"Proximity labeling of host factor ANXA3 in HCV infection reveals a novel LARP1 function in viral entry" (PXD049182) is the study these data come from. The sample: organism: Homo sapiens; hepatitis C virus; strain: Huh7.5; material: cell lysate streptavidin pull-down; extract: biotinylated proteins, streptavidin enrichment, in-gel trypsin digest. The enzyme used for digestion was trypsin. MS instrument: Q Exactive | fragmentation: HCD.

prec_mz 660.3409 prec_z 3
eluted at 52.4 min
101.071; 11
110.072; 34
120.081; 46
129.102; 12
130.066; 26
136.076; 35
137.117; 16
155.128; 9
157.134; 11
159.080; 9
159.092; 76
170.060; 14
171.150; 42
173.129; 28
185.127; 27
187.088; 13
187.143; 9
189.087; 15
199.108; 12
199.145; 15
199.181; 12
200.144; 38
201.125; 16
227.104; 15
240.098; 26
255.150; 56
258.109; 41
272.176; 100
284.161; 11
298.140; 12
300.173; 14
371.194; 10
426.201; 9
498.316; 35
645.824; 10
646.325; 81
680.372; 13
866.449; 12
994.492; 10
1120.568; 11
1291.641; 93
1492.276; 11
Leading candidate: WLSTSIPEAQWHSSLAR[Label:13C(6)15N(4)]
ID confidence: 90%
Molecular formula: C83[13C]6H133N21[15N]4O26 | Calculated monoisotopic mass: 1977.9936 Da | Precursor error: +3.7 ppm | Intensity explained: 52% | Bonds covered: 5 of 16 | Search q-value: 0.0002 | Source protein: Fatty acid synthase (FASN, P49327) | Order not fixed by the main ion series: W1-L2, S3-I6, P7-Q10, H12-A16
Fragment assignments:
101.07  imm Q
110.07  imm H
159.09  imm W
173.13  int(LS-CO)
185.13  y1
189.09  int(ST)
199.11  int(PE-CO)
201.13  int(LS)
227.10  int(PE)
272.18  a2
298.14  int(PEA)
300.17  b2
426.20  int(PEAQ)
646.33  y11++
680.37  y6
866.45  y7
1291.64  y11